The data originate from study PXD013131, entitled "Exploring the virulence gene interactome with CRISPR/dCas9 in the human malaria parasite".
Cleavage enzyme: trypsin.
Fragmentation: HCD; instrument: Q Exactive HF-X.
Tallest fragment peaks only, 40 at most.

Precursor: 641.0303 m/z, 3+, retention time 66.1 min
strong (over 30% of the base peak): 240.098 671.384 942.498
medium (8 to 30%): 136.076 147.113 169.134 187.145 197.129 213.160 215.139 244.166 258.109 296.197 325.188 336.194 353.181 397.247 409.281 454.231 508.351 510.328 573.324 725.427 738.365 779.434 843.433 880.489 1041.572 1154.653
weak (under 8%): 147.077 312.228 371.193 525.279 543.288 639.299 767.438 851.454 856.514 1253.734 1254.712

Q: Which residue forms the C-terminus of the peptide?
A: K, lysine.

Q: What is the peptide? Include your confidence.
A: EQITPVVLVVGDPGRVDK
Confidence: 0.99

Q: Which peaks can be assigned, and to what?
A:
| m/z | ion |
|---|---|
| 147.113 | y1 |
| 169.134 | internal-PV-CO |
| 187.145 | internal-IT-CO |
| 197.129 | internal-PV |
| 213.160 | internal-VL |
| 215.139 | internal-IT |
| 240.098 | b2-H2O |
| 258.109 | b2 |
| 296.197 | internal-PVV |
| 312.228 | internal-VVL |
| 336.194 | y6^2 |
| 353.181 | b3-H2O |
| 371.193 | b3 |
| 397.247 | internal-TPVV |
| 409.281 | internal-PVVL |
| 454.231 | b4-H2O |
| 508.351 | internal-PVVLV |
| 525.279 | internal-PGRVD |
| 671.384 | y6 |
| 725.427 | y14^2 |
| 767.438 | b7 |
| 843.433 | y8 |
| 942.498 | y9 |
| 1041.572 | y10 |
| 1154.653 | y11 |
| 1253.734 | y12 |

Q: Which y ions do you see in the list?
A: y1, y6, y8, y9, y10, y11, y12 and y14.

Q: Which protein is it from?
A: Purine nucleoside phosphorylase (PNP, Q8I3X4), residues 13 to 30.

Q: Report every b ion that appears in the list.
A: b2, b3 and b7.